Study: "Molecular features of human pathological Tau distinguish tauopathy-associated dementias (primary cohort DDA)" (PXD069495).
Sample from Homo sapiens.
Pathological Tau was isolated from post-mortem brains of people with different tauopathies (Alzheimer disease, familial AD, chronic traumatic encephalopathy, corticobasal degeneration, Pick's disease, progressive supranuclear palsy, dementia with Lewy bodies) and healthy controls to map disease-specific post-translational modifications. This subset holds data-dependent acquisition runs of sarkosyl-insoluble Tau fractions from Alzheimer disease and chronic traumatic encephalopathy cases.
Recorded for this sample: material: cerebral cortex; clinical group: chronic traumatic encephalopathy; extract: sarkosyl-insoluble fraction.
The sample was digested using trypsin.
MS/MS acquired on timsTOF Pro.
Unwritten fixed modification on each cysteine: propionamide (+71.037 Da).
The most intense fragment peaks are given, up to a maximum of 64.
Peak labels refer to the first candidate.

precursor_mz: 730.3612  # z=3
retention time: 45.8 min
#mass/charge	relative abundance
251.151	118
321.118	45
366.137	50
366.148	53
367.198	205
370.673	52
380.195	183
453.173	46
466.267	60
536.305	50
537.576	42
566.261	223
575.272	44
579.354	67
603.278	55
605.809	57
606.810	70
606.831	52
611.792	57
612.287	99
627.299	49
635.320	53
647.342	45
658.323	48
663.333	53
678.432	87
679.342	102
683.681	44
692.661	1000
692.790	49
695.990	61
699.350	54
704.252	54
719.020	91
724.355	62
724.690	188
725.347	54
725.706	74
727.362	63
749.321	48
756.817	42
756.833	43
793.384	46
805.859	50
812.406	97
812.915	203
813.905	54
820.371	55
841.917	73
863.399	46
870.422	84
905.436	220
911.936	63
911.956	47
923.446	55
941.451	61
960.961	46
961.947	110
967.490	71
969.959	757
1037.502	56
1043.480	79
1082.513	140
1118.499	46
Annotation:
367.198 y3+ +GYK
466.267 y4+ +V
579.354 y5+ +L
967.490 y8+ +CDV
1082.513 y9+ +D
605.809 y10++ +K
663.333 y11++ +D
812.406 y14++ +INA
905.436 y16++ +AD
969.959 y17++ +E
692.661 y18+++ +H
251.151 b2+ +IH
380.195 b3+ +E
566.261 b5+ +AD
679.342 b6+ +I
793.384 b7+ +N
611.792 b11++
805.859 b14++ +CDV
911.936 b16++ +LV
960.961 y17-H2O++
603.278 b11-NH3++
724.355 prec-H2O+++
724.690 prec-NH3+++
453.173 HEAD internal
Suggested sequence: IHEADINADKDCDVLVGYK
Conf.: 0.99
Molecular formula: C94H149N25O33S | Bonds covered: 13 of 18 | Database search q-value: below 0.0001 | Precursor neutral mass: 2188.062 Da | Order taken from the database: A4-D5, C12-V14, G17-K19